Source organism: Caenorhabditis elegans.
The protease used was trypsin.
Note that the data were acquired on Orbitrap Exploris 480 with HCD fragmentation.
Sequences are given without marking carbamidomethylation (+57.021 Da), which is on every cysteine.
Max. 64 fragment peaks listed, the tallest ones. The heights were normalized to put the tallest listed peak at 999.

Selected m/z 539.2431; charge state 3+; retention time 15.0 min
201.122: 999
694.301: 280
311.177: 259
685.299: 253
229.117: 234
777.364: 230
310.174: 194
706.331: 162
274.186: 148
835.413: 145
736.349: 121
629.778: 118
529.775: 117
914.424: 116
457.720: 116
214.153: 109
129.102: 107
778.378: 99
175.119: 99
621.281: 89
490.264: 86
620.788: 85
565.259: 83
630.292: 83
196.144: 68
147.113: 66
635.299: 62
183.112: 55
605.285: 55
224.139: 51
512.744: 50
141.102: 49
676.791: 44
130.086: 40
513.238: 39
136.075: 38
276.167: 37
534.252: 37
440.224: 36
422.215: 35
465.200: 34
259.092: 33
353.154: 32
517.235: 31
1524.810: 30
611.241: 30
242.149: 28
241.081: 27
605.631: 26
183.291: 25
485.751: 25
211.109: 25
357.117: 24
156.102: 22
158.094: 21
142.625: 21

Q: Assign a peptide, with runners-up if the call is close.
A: DLEESQHATDSEVR (high)

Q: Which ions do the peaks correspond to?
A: a2 = 201.122 | y12^2 = 694.301 | y12-H2O^2 = 685.299 | b2 = 229.117 | y7 = 777.364 | y6 = 706.331 | y2 = 274.186 | y11^2 = 629.778 | y8 = 914.424 | y8^2 = 457.720 | y1 = 175.119 | y11-NH3^2 = 621.281 | y4 = 490.264 | y11-H2O^2 = 620.788 | y10^2 = 565.259 | y5 = 605.285 | y9-H2O^2 = 512.744 | y9-NH3^2 = 513.238 | internal-EE = 259.092 | internal-SQH = 353.154 | internal-EE-H2O = 241.081 | b2-H2O = 211.109 | y1-NH3 = 158.094

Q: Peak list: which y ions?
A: y1, y2, y4, y5, y6, y7, y8, y10, y11 and y12.

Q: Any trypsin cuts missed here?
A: There are none.

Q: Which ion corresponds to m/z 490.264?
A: m/z 490.264 is identified as y4, representing the last 4 residues (SEVR), charge 1+.